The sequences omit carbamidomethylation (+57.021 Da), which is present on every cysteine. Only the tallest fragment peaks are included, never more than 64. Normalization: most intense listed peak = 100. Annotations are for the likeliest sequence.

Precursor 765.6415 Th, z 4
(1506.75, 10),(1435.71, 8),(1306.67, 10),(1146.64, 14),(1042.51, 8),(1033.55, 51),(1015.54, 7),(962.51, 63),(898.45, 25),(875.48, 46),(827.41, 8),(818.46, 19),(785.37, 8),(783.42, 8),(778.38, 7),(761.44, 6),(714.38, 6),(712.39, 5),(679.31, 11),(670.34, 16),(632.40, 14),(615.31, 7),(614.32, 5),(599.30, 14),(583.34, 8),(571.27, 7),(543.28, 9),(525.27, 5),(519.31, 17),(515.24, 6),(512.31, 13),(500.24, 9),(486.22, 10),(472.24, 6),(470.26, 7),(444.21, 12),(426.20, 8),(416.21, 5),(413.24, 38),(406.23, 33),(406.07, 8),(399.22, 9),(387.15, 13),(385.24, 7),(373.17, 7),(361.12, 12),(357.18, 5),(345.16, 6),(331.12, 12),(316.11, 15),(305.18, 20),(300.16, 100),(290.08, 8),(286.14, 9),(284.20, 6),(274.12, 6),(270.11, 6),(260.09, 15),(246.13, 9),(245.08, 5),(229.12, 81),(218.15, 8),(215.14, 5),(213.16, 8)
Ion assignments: 218.15 y2; 305.18 y3; 406.23 y4; 519.31 y5; 632.40 y6; 761.44 y7; 818.46 y8; 875.48 y9; 962.51 y10; 1033.55 y11; 1146.64 y12; 1306.67 y13; 1435.71 y14; 1506.75 y15; 229.12 b2; 300.16 b3; 413.24 b4; 512.31 b5; 583.34 b6; 898.45 b9; 1015.54 y11-H2O; 385.24 a4; 213.16 internal IV; 215.14 internal LT; 245.08 internal DE; 246.13 internal CL-CO; 260.09 internal SGD; 274.12 internal CL; 284.20 internal AIV; 286.14 internal VAD; 290.08 internal EC; 316.11 internal ADE; 331.12 internal ASGD; 345.16 internal CLA; 357.18 internal GGEL; 361.12 internal AEC; 373.17 internal SGDI; 387.15 internal ADEA; 399.22 internal IVAD
Leading candidate: DIAIVADEAIASGDIVAECLASGGELLTSAK
Probability: 99%
Other candidates: nothing close
Mods: only the fixed ones | Calculated monoisotopic mass: 3058.5380 Da | Backbone bonds with an ion: 20 of 30 | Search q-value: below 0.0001 | Species: Aliivibrio salmonicida

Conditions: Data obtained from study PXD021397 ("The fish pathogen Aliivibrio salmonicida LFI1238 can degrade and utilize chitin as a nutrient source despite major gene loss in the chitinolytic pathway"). Sample from Aliivibrio salmonicida LFI1238. enzyme=trypsin. Fragmentation by HCD; spectra measured on Q Exactive.